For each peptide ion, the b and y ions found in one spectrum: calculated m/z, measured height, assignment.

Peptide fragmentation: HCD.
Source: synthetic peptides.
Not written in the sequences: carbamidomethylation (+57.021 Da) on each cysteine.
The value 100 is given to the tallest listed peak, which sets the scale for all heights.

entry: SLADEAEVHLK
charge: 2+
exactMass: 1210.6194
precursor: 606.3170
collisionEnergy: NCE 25
ms2:
  147.113: 6  # y_1+
  201.123: 65  # b_2+
  260.197: 8  # y_2+
  272.160: 19  # b_3+
  387.187: 11  # b_4+
  397.256: 15  # y_3+
  413.227: 3  # y_7++
  470.740: 7  # y_8++
  496.324: 11  # y_4+
  506.259: 57  # y_9++
  516.230: 4  # b_5+
  562.801: 11  # y_10++
  587.267: 2  # b_6+
  625.367: 14  # y_5+
  696.404: 29  # y_6+
  716.310: 3  # b_7+
  815.378: 2  # b_8+
  825.446: 24  # y_7+
  940.473: 46  # y_8+
  952.437: 7  # b_9+
  1011.511: 100  # y_9+
  1065.521: 6  # b_10+

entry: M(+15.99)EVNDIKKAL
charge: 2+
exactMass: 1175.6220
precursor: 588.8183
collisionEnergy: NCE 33
ms2:
  132.102: 31  # y_1+
  203.139: 27  # y_2+
  277.085: 100  # b_2+
  331.234: 77  # y_3+
  376.154: 94  # b_3+
  401.245: 13  # y_7++
  450.779: 22  # y_8++
  459.329: 50  # y_4+
  487.752: 9  # b_8++
  490.197: 8  # b_4+
  523.271: 25  # b_9++
  572.413: 28  # y_5+
  605.224: 40  # b_5+
  687.440: 22  # y_6+
  718.308: 10  # b_6+
  801.483: 74  # y_7+
  900.551: 63  # y_8+
  1029.594: 17  # y_9+

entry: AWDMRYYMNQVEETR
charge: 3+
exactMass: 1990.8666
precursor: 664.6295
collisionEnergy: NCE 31
ms2:
  175.119: 12  # y_1+
  258.124: 35  # b_2+
  276.167: 40  # y_2+
  317.164: 2  # y_5++
  373.151: 10  # b_3+
  405.209: 22  # y_3+
  534.252: 100  # y_4+
  616.255: 3  # b_9++
  633.320: 73  # y_5+
  660.292: 8  # b_5+
  680.284: 7  # b_10++
  744.849: 5  # y_11++
  761.379: 22  # y_6+
  810.369: 40  # y_12++
  823.356: 10  # b_6+
  858.861: 3  # b_13++
  867.882: 87  # y_13++
  875.422: 28  # y_7+
  960.922: 7  # y_14++
  986.419: 32  # b_7+
  1006.462: 9  # y_8+
  1117.459: 19  # b_8+
  1169.526: 2  # y_9+
  1231.502: 16  # b_9+
  1332.589: 3  # y_10+
  1359.561: 2  # b_10+

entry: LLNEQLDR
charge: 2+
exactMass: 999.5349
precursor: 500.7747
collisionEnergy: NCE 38
ms2:
  175.119: 100  # y_1+
  227.175: 18  # b_2+
  290.146: 11  # y_2+
  403.230: 16  # y_3+
  444.233: 5  # y_7++
  531.289: 25  # y_4+
  660.331: 21  # y_5+
  774.374: 100  # y_6+
  887.458: 29  # y_7+

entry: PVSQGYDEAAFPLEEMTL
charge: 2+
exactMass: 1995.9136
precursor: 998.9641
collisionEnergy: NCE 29
ms2:
  132.102: 4  # y_1+
  197.128: 13  # b_2+
  233.150: 55  # y_2+
  284.160: 7  # b_3+
  364.190: 11  # y_3+
  412.219: 27  # b_4+
  632.304: 24  # b_6+
  747.331: 46  # b_7+
  832.412: 83  # y_7+
  876.373: 21  # b_8+
  947.411: 34  # b_9+
  979.480: 42  # y_8+
  1018.448: 88  # b_10+
  1165.516: 100  # b_11+

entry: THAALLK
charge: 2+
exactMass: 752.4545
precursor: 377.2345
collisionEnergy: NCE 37
ms2:
  147.113: 100  # y_1+
  239.114: 76  # b_2+
  260.197: 19  # y_2+
  310.151: 69  # b_3+
  381.188: 65  # b_4+
  494.272: 12  # b_5+
  515.355: 14  # y_5+